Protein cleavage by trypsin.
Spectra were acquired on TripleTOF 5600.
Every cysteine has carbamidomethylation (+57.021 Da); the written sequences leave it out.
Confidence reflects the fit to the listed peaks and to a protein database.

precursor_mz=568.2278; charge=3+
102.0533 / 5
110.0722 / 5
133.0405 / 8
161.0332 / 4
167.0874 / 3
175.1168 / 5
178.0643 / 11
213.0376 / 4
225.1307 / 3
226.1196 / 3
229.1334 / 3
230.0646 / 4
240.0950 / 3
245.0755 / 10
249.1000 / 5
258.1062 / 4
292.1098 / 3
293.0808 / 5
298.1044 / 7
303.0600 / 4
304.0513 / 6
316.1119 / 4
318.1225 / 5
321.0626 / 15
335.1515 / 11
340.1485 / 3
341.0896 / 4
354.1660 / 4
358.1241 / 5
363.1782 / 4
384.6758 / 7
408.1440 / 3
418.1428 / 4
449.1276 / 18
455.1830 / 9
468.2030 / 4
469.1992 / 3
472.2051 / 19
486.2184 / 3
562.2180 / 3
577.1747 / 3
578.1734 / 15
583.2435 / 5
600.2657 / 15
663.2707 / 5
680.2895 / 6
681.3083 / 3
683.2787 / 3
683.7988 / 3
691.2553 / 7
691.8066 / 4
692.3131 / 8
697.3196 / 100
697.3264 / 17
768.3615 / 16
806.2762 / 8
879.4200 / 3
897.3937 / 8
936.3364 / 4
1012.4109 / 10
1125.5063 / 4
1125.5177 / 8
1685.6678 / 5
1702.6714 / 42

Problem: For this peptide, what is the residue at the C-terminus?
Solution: Arginine [R].

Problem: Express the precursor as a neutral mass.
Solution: 1701.662 Da, the result of (m/z minus 1.00728) times 3.

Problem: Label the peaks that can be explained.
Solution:
175.12	y1
335.15	y2
472.21	y3
600.27	y4
697.32	y5
768.36	y6
384.68	y6 2+
897.39	y7
1012.41	y8
1125.51	y9
691.81	y11 2+
321.06	b2
449.13	b3
578.17	b4
691.26	b5
806.28	b6
318.12	y2-NH3
455.18	y3-NH3
583.24	y4-NH3
680.29	y5-NH3
303.06	b2-H2O
133.04	a1
562.22	prec-H2O 3+
1702.67	prec
226.12	PQ internal
240.10	QE-H2O internal
245.08	DE internal
258.11	QE internal
298.10	DEA-H2O internal
316.11	DEA internal
363.18	PQH internal
486.22	QELD internal
102.05	immonium E
110.07	immonium H

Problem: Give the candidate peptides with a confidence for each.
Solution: CCQELDEAPQHCR (99%)

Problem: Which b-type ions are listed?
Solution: b2, b3, b4, b5 and b6.